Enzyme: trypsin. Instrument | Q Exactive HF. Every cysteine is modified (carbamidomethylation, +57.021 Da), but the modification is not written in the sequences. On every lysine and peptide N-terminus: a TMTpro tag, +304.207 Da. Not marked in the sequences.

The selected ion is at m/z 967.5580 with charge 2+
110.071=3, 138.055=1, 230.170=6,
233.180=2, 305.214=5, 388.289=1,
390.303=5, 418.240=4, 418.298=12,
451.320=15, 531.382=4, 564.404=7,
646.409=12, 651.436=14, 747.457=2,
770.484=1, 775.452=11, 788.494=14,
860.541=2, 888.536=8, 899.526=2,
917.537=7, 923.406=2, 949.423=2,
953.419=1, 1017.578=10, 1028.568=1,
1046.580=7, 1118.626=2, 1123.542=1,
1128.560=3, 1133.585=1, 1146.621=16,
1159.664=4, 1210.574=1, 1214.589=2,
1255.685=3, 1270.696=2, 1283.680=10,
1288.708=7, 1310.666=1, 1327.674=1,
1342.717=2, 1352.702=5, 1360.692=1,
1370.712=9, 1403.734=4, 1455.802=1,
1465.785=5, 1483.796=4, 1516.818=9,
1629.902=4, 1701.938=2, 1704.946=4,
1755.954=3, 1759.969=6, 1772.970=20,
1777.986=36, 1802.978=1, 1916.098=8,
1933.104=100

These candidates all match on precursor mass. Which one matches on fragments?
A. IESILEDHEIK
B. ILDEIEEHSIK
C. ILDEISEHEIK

Pick B, ILDEIEEHSIK. Number of matched b and y ions: 8 for A, 20 for B and 14 for C.

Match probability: 99%
Explained peaks: 110.071: imm(H), 305.214: intact tag, 390.303: a1, 418.298: b1, 451.320: y1, 531.382: b2, 564.404: y2, 646.409: b3, 651.436: y3, 747.457: a4, 770.484: y4-H2O, 775.452: b4, 788.494: y4, 860.541: a5, 888.536: b5, 899.526: y5-H2O, 917.537: y5, 1017.578: b6, 1028.568: y6-H2O, 1046.580: y6, 1118.626: a7, 1146.621: b7, 1159.664: y7, 1255.685: a8, 1270.696: y8-H2O, 1283.680: b8, 1288.708: y8, 1342.717: a9, 1352.702: b9-H2O, 1370.712: b9, 1403.734: y9, 1455.802: a10, 1465.785: b10-H2O, 1483.796: b10, 1516.818: y10